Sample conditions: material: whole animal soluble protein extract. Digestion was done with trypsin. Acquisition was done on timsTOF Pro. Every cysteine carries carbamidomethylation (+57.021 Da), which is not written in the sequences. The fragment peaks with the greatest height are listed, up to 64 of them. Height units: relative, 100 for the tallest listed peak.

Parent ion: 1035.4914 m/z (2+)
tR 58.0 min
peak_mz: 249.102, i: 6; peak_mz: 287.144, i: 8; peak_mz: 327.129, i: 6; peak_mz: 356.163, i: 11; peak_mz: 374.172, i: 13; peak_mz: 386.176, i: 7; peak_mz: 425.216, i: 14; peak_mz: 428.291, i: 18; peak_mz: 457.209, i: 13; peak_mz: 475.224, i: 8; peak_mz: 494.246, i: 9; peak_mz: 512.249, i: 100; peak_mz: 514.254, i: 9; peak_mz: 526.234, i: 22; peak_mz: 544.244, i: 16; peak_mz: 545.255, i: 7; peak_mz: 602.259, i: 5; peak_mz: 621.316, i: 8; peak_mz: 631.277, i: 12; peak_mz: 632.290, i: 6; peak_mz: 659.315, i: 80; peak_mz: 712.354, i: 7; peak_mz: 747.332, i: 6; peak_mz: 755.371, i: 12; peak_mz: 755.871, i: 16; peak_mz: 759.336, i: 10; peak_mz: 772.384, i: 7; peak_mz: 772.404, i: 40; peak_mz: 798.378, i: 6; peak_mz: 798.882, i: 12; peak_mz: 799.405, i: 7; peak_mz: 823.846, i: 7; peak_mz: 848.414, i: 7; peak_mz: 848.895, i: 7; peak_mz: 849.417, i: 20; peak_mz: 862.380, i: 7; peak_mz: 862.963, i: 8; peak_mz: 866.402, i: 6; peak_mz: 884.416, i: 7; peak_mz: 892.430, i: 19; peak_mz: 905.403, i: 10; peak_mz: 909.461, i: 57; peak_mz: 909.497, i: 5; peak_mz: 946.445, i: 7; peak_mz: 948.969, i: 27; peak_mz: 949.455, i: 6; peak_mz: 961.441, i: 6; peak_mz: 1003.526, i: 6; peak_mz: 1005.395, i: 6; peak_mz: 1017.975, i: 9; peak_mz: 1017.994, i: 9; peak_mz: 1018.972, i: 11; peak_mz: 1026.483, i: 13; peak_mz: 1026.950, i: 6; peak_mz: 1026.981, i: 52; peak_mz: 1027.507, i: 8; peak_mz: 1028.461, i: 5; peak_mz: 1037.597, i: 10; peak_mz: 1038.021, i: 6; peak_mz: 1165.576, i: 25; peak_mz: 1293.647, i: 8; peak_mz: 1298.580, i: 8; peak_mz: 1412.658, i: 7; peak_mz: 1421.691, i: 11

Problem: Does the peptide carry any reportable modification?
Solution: Yes, the following: acetylation on the N-terminus.

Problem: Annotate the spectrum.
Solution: 512.249 [y4], 659.315 [y5], 909.461 [y7], 1026.981 [precursor-NH3²⁺], 772.404 [y6], 948.969 [y16²⁺], 1165.576 [y9], 892.430 [y15²⁺], 544.244 [b5-H2O], 425.216 [y3], 1026.483 [precursor-H2O²⁺], 457.209 [b4-H2O], 374.172 [b3], 755.371 [y6-NH3], 631.277 [b6-H2O], 356.163 [b3-H2O], 1421.691 [y11], 905.403 [b8], 759.336 [b7-H2O], 287.144 [b2], 475.224 [b4], 1293.647 [y10], 1298.580 [b11], 848.895 [y14²⁺], 798.378 [y13²⁺]

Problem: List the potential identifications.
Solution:
1. [+42.0106]-MLSTSSQQQQHLFSSYR	confident, 99%

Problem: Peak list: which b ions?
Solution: b2, b3, b4, b8 and b11.